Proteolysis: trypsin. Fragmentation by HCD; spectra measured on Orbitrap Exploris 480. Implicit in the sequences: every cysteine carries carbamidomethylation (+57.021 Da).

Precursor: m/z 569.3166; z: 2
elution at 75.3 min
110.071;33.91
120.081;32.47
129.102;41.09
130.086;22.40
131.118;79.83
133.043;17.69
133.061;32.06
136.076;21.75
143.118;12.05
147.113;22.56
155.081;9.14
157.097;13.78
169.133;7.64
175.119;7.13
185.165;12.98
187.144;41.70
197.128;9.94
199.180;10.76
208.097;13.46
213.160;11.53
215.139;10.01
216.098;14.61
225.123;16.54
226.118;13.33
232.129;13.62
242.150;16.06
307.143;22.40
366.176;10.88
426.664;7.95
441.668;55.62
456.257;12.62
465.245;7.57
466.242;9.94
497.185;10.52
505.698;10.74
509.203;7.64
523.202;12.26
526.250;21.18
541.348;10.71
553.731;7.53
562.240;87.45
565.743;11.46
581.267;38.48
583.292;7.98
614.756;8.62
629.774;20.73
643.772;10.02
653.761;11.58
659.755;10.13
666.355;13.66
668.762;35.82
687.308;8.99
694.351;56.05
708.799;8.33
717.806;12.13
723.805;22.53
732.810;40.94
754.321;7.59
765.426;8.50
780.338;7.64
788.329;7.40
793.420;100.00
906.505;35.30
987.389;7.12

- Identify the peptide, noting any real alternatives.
  SQIHDIVLVGG (confidence 99%)

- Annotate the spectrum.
  110.071: immonium H, 133.061: y2, 216.098: b2, 232.129: y3, 366.176: internal IHD, 465.245: internal HDIV, 466.242: b4, 581.267: b5, 666.355: a6, 694.351: b6, 765.426: a7, 793.420: b7, 906.505: b8

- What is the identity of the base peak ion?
  What appears at m/z 793.420 is b7, namely the first 7 residues (SQIHDIV), charge 1+.

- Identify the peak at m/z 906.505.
  The ion b8 accounts for m/z 906.505: the first 8 residues (SQIHDIVL), charge 1+.